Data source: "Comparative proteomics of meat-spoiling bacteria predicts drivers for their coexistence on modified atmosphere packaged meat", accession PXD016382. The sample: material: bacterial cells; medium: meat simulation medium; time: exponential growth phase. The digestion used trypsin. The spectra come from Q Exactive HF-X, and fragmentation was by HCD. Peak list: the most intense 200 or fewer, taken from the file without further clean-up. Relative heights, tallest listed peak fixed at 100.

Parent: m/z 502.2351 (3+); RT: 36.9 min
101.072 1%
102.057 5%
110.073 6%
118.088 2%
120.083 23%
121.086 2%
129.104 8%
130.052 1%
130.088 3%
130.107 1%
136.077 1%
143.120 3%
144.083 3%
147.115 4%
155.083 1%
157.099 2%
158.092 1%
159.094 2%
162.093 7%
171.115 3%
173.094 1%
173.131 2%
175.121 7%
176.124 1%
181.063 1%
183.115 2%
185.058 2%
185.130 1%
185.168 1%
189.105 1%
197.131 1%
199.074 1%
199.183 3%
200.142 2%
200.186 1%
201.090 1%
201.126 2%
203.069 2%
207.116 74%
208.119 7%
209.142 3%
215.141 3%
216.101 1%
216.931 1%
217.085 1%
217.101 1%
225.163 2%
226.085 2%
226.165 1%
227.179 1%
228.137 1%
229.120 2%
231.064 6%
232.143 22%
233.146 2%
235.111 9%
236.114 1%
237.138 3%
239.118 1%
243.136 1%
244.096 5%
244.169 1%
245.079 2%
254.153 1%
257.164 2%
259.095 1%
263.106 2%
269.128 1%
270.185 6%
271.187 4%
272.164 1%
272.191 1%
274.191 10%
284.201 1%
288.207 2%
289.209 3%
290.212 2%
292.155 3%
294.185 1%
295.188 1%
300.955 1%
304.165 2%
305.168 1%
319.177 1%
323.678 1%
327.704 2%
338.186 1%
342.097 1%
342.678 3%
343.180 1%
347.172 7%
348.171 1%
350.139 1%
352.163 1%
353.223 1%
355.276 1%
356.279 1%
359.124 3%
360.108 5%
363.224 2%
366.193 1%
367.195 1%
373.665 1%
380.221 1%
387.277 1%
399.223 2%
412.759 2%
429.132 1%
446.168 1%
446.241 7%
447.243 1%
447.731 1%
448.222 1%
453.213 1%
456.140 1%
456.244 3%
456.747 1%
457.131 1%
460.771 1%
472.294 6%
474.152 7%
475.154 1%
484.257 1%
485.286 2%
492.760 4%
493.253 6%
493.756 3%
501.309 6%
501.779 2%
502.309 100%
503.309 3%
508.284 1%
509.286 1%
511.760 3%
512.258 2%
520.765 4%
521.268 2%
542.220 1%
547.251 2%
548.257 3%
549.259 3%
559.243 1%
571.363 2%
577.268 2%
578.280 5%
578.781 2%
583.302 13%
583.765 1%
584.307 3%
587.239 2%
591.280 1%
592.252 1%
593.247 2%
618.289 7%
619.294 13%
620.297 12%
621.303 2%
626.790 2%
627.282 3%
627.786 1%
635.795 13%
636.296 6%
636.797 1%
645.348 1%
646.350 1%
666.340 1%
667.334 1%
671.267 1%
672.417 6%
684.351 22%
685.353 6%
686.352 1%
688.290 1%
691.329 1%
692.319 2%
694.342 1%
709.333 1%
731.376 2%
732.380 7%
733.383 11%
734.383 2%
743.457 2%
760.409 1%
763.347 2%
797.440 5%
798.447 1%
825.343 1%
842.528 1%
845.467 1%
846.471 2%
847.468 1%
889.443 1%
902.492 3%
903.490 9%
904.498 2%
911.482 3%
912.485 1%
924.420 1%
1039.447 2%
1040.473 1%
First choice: SFDDENITHVDGR
Confidence: 0.99
Mass error: +16.2 ppm
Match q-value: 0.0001
Source protein: Ribosome-binding ATPase YchF (ychF, A0A2R8A441)
Species: Carnobacterium divergens
Measured neutral mass: 1503.683 Da
Explained peaks: 102.057 = imm. E, 110.073 = imm. H, 120.083 = imm. F, 121.086 = imm. F iso1, 158.092 = y1-17, 175.121 = y1, 176.124 = y1 iso1, 197.131 = int. IT-18, 200.142 = int. NI-28, 203.069 = int. DD-28, 207.116 = a2, 208.119 = a2 iso1, 209.142 = int. HV-28, 215.141 = int. IT, 216.101 = int. EN-28, 217.085 = int. DE-28, 217.101 = b2-18, 226.085 = int. EN-18, 228.137 = int. NI, 231.064 = int. DD, 232.143 = y2, 233.146 = y2 iso1, 235.111 = b2, 236.114 = b2 iso1, 237.138 = int. HV, 239.118 = int. TH, 244.096 = int. EN, 245.079 = int. DE, 263.106 = int. FD, 292.155 = y5^2, 338.186 = int. THV, 342.097 = int. DDE-18, 342.678 = y6^2, 343.180 = y6^2 iso1, 347.172 = y3, 350.139 = b3, 352.163 = int. HVD, 359.124 = int. DEN, 360.108 = int. DDE, 399.223 = y7^2, 446.241 = y4, 447.243 = y4 iso1, 447.731 = y8-17^2, 453.213 = int. THVD, 456.244 = y8^2, 456.747 = y8^2 iso1, 474.152 = int. DDEN, 475.154 = int. DDEN iso1, 511.760 = y9-18^2, 512.258 = y9-18^2 iso1, 520.765 = y9^2, 521.268 = y9^2 iso1, 578.280 = y10^2, 578.781 = y10^2 iso1, 583.302 = y5, 584.307 = y5 iso1, 626.790 = y11-18^2, 627.282 = y11-17^2, 627.786 = y11-17^2 iso1, 635.795 = y11^2, 636.296 = y11^2 iso1, 636.797 = y11^2 iso2, 666.340 = y6-18, 684.351 = y6, 685.353 = y6 iso1, 686.352 = y6 iso2, 709.333 = y12^2, 797.440 = y7, 798.447 = y7 iso1, 911.482 = y8, 912.485 = y8 iso1
Further peaks fit a co-eluting peptide: VGLLANEER/2 at m/z 500.78, with 157.099 = b2, 270.185 = b3, 304.165 = y2, 547.251 = y4, 618.289 = y5, 731.376 = y6